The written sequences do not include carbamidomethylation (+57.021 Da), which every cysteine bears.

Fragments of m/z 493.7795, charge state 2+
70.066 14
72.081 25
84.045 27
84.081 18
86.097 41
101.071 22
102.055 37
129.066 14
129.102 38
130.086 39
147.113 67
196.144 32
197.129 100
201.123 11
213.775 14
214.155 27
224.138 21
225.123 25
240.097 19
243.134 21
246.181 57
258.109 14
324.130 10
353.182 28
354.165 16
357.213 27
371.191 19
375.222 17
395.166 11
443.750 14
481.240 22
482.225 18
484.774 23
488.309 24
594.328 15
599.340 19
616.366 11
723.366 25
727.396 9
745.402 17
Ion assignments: 72.081 (imm. V) | 84.045 (imm. E-H2O) | 84.081 (imm. K-NH3) | 86.097 (imm. L/I) | 101.071 (a1) | 102.055 (imm. E) | 129.102 (y1-H2O) | 130.086 (y1-NH3) | 147.113 (y1) | 214.155 (a2) | 224.138 (b2-H2O) | 225.123 (b2-NH3) | 240.097 (EQ-H2O internal) | 243.134 (LE internal) | 246.181 (y2) | 258.109 (EQ internal) | 353.182 (b3-H2O) | 354.165 (b3-NH3) | 357.213 (y3-H2O) | 371.191 (b3) | 375.222 (y3) | 481.240 (b4-H2O) | 482.225 (b4-NH3) | 484.774 (p-H2O^2) | 488.309 (y4) | 594.328 (b5-H2O) | 599.340 (y5-NH3) | 616.366 (y5) | 723.366 (b6-H2O) | 727.396 (y6-H2O) | 745.402 (y6)
Peptide call: QLEQLEVK (prob. 99%)
Molecular formula: C43H75N11O15
Matched intensity: 78%
Source protein: Rootletin (Crocc, Q8CJ40)
Measured neutral mass: 985.544 Da

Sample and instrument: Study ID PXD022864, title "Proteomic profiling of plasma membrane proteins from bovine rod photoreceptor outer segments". The study covers Bos taurus and Mus musculus. Experimental condition: material: retina serial section; section number: 2. Digestion: trypsin. MS instrument: Q Exactive HF | fragmentation: HCD.